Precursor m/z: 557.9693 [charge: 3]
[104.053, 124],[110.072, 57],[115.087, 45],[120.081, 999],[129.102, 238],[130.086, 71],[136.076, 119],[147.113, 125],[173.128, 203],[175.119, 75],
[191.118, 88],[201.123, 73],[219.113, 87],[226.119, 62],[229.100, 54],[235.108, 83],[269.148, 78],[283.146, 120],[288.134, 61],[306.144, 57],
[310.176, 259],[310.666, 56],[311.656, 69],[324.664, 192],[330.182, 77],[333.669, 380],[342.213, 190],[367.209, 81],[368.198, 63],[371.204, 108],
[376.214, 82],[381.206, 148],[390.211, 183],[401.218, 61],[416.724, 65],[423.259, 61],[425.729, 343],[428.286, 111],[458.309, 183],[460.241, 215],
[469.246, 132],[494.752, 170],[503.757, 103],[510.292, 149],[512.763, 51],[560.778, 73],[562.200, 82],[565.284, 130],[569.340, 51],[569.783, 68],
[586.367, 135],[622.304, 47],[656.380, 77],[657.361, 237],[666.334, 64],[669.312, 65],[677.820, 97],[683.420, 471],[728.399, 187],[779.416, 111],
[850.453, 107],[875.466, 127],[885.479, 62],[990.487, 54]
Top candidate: TVKVPMMSDPQAVLR
Assignment confidence: 0.99
Alternatives: none
Modified residues: none | Chemical formula: C72H126N20O21S2 | Monoisotopic mass: 1670.8848 Da | Error: +0.8 ppm | Cleavages seen: 8 of 14 | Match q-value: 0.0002 | Organism: Bos taurus | Precursor neutral mass: 1670.886 Da
Matched peaks: y(6) at 683.420, a(2) at 173.128, y(6)^2 at 342.213, y(4) at 458.309, y(5) at 586.367, y(10)-H2O^2 at 565.284, immonium M at 104.053, b(4) at 428.286, int(PMMSD) at 562.200, b(6) at 656.380, y(1) at 175.119, b(2) at 201.123, y(8) at 885.479, y(5)-NH3 at 569.340
Further peaks fit a co-eluting peptide: RVDGHTLASSNTDFAFSLYK [z=4] - y(1) at 147.113, y(2) at 310.176, b(3) at 371.204, y(3) at 423.259, y(4) at 510.292, y(5) at 657.361, b(6) at 666.334, y(6) at 728.399, b(7) at 779.416, b(8) at 850.453, y(7) at 875.466, y(8) at 990.487

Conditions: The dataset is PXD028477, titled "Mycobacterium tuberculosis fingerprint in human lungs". Species listed for the study: Homo sapiens and Mycobacterium tuberculosis H37Rv. EBC lyophilised; 35 µg protein in 5% SDS, TCEP/chloroacetamide, S-Trap trypsin digestion; nanoLC C18 50 cm, 60 min gradient, Q Exactive HF-X DDA top12 HCD; Mascot search against human and M. tuberculosis H37Rv. Sample conditions: material: exhaled breath condensate; extract: total protein, trypsin digest. Proteins were cut into peptides with trypsin. Mass spectrometer: Q Exactive HF-X.